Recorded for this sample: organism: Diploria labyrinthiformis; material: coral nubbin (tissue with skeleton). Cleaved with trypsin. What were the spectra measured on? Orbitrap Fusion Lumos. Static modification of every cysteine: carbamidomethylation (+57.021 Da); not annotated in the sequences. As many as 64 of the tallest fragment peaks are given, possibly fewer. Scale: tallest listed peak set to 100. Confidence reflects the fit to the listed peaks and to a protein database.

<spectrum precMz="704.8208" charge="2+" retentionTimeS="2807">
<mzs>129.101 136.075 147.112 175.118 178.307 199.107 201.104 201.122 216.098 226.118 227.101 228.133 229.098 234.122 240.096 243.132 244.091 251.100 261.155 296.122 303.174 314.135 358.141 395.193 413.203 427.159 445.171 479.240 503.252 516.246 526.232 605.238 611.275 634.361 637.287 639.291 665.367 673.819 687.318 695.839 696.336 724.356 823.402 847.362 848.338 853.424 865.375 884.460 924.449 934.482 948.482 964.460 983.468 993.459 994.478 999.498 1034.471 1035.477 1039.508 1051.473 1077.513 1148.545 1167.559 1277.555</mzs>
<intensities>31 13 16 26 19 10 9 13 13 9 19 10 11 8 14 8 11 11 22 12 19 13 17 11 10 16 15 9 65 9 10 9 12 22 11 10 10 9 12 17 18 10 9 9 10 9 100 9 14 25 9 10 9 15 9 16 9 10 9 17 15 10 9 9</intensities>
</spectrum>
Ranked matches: {"MPESVPMDNFNK": "confident, 99%"}
PTMs: none | Chemical formula: C60H93N15O20S2 | Calculated monoisotopic mass: 1407.6163 Da | Cleavages seen: 8 of 11 | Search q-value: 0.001 | Observed mass: 1407.627 Da | Order taken from the database: P6-M7, D8-F10
Interpreted peaks: y1 +K (147.112); y2 +N (261.155); y5 +DNF (637.287); y7 +PM (865.375); y8 +V (964.460); y9 +S (1051.473); y11 +PE (1277.555); y11++ (639.291); b2 +MP (229.098); b3 +E (358.141); b4 +S (445.171); y1-H2O (129.101); y7-H2O (847.362); y7-NH3 (848.338); y9-NH3 (1034.471); b4-H2O (427.159); b5-H2O (526.232); a2 (201.104); int(PES-H2O) (296.122); int(PES) (314.135); int(PESV) (413.203); int(PMDNF) (605.238); y9-NH3 13C (1035.477)